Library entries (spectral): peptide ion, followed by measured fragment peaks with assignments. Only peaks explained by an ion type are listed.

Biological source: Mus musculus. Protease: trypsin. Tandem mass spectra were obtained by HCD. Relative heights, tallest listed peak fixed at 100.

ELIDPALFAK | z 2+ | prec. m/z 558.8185
m/z = 141.102, h = 1, ann = PA-CO internal
m/z = 147.113, h = 6, ann = y1
m/z = 157.133, h = 1, ann = AL-CO internal
m/z = 169.097, h = 4, ann = PA internal
m/z = 185.128, h = 6, ann = AL internal
m/z = 199.180, h = 5, ann = LI-CO internal
m/z = 201.123, h = 9, ann = y2-NH3
m/z = 215.139, h = 59, ann = a2
m/z = 218.150, h = 5, ann = y2
m/z = 225.123, h = 11, ann = b2-H2O
m/z = 227.175, h = 2, ann = LI internal
m/z = 229.118, h = 19, ann = ID internal
m/z = 233.164, h = 1, ann = LF-CO internal
m/z = 243.134, h = 42, ann = b2
m/z = 261.159, h = 1, ann = LF internal
m/z = 282.181, h = 7, ann = PAL internal
m/z = 284.124, h = 5, ann = DPA internal
m/z = 323.700, h = 20, ann = y6^2
m/z = 326.170, h = 2, ann = IDP internal
m/z = 338.207, h = 12, ann = b3-H2O
m/z = 356.218, h = 9, ann = b3
m/z = 365.218, h = 17, ann = y3
m/z = 381.213, h = 1, ann = y7^2
m/z = 397.208, h = 6, ann = IDPA internal
m/z = 429.250, h = 5, ann = PALF internal
m/z = 453.233, h = 5, ann = b4-H2O
m/z = 478.303, h = 7, ann = y4
m/z = 500.289, h = 6, ann = PALFA internal
m/z = 549.337, h = 5, ann = y5
m/z = 550.287, h = 4, ann = b5-H2O
m/z = 646.392, h = 100, ann = y6
m/z = 761.418, h = 51, ann = y7
m/z = 874.503, h = 30, ann = y8
Match confidence: confident

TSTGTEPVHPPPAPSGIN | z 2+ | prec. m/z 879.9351
m/z = 159.077, h = 7, ann = TG internal
m/z = 167.083, h = 5, ann = PS-H2O internal
m/z = 171.076, h = 11, ann = b2-H2O
m/z = 185.092, h = 5, ann = PS internal
m/z = 189.087, h = 7, ann = b2
m/z = 224.102, h = 9, ann = PSG-H2O internal
m/z = 229.119, h = 5, ann = y2-NH3
m/z = 242.113, h = 34, ann = PSG internal
m/z = 246.145, h = 8, ann = y2
m/z = 272.124, h = 19, ann = b3-H2O
m/z = 329.147, h = 7, ann = b4-H2O
m/z = 334.187, h = 6, ann = PVH internal
m/z = 355.198, h = 25, ann = PSGI internal
m/z = 363.202, h = 30, ann = PPPA internal
m/z = 487.252, h = 70, ann = y5
m/z = 559.239, h = 9, ann = b6-H2O
m/z = 577.247, h = 9, ann = b6
m/z = 627.807, h = 7, ann = b13-H2O^2
m/z = 752.395, h = 20, ann = y8
m/z = 832.418, h = 26, ann = y9-NH3
m/z = 849.444, h = 100, ann = y9
m/z = 882.432, h = 10, ann = a9
m/z = 892.413, h = 18, ann = b9-H2O
m/z = 910.426, h = 58, ann = b9
m/z = 986.499, h = 7, ann = y10
m/z = 1007.475, h = 7, ann = b10
m/z = 1182.620, h = 39, ann = y12
m/z = 1272.622, h = 58, ann = b13
m/z = 1311.680, h = 8, ann = y13
m/z = 1469.730, h = 7, ann = y15
m/z = 1470.737, h = 8, ann = y15 isotope
m/z = 1513.723, h = 18, ann = b16
m/z = 1514.724, h = 21, ann = b16 isotope
Match confidence: confident

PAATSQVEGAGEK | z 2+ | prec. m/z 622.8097
m/z = 129.102, h = 21, ann = y1-H2O
m/z = 130.086, h = 10, ann = y1-NH3
m/z = 141.102, h = 82, ann = a2
m/z = 147.113, h = 27, ann = y1
m/z = 169.097, h = 100, ann = b2
m/z = 240.134, h = 66, ann = b3
m/z = 323.172, h = 8, ann = b4-H2O
m/z = 333.176, h = 19, ann = y3
m/z = 341.182, h = 19, ann = b4
m/z = 461.236, h = 31, ann = y5
m/z = 572.266, h = 6, ann = y6-H2O
m/z = 590.279, h = 21, ann = y6
m/z = 613.808, h = 26, ann = precursor-H2O^2
m/z = 614.299, h = 24, ann = precursor-NH3^2
m/z = 689.351, h = 24, ann = y7
m/z = 817.400, h = 9, ann = y8
m/z = 904.438, h = 58, ann = y9
m/z = 1005.483, h = 53, ann = y10
m/z = 1076.521, h = 64, ann = y11
m/z = 1147.561, h = 46, ann = y12
Match confidence: confident

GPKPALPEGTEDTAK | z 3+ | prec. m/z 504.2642
m/z = 145.097, h = 34, ann = TA-CO internal
m/z = 147.113, h = 13, ann = y1
m/z = 155.082, h = 3, ann = b2
m/z = 169.097, h = 6, ann = PA internal
m/z = 173.092, h = 21, ann = TA internal
m/z = 199.108, h = 12, ann = PE-CO internal
m/z = 201.123, h = 3, ann = y2-NH3
m/z = 218.150, h = 3, ann = y2
m/z = 226.155, h = 7, ann = PK internal
m/z = 227.103, h = 18, ann = PE internal
m/z = 265.166, h = 5, ann = b3-H2O
m/z = 282.181, h = 11, ann = PAL internal
m/z = 283.176, h = 8, ann = b3
m/z = 284.124, h = 3, ann = PEG internal
m/z = 319.198, h = 9, ann = y3
m/z = 331.205, h = 5, ann = b7^2
m/z = 352.167, h = 2, ann = y7-H2O^2
m/z = 410.276, h = 3, ann = KPAL internal
m/z = 433.255, h = 3, ann = b5-H2O
m/z = 434.225, h = 6, ann = y4
m/z = 451.266, h = 32, ann = b5
m/z = 465.214, h = 22, ann = y9-H2O^2
m/z = 474.219, h = 65, ann = y9^2
m/z = 536.354, h = 3, ann = a6
m/z = 546.340, h = 13, ann = b6-H2O
m/z = 563.267, h = 9, ann = y5
m/z = 564.350, h = 100, ann = b6
m/z = 629.241, h = 5, ann = PEGTED internal
m/z = 664.314, h = 8, ann = y6
m/z = 703.326, h = 7, ann = y7-H2O
m/z = 721.336, h = 60, ann = y7
m/z = 830.436, h = 3, ann = b9-NH3
m/z = 832.368, h = 16, ann = y8-H2O
m/z = 850.379, h = 33, ann = y8
m/z = 929.422, h = 6, ann = y9-H2O
m/z = 947.432, h = 25, ann = y9
Match confidence: confident